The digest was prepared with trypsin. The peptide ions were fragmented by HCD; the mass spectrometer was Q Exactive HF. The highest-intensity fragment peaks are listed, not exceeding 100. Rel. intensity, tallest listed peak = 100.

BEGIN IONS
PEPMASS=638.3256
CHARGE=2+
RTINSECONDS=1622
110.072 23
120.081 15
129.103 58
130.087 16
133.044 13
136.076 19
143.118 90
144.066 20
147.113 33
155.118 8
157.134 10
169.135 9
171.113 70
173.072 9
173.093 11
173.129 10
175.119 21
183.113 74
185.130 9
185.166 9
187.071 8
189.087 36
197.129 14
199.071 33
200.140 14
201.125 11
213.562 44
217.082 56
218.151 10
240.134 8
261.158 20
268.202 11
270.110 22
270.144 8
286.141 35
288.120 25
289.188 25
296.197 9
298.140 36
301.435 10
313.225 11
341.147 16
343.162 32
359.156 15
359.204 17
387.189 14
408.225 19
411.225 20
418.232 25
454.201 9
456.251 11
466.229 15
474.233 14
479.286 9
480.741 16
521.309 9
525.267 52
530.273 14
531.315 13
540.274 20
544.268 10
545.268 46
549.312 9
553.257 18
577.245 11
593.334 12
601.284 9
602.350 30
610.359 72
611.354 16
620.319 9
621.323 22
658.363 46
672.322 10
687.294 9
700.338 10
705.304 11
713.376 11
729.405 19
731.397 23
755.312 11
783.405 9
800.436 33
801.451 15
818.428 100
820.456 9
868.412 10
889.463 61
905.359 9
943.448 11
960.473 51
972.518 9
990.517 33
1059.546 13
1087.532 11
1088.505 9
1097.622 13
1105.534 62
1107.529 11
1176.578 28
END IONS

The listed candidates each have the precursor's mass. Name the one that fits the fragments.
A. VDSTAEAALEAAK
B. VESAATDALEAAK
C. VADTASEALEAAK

C
The counts of b and y ions that match are 7 for A, 10 for B and 15 for C.

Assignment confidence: almost certain
Peak assignments: 147.11 y1, 218.15 y2, 289.19 y3, 418.23 y4, 531.32 y5, 602.35 y6, 731.40 y7, 818.43 y8, 889.46 y9, 990.52 y10, 1105.53 y11, 1176.58 y12, 171.11 b2, 286.14 b3, 387.19 b4, 129.10 y1-18, 130.09 y1-17, 200.14 y2-18, 201.13 y2-17, 1087.53 y11-18, 1088.51 y11-17, 544.27 y11-18^2+, 143.12 a2, 270.11 ADT-18 internal, 288.12 ADT internal, 359.16 ADTA internal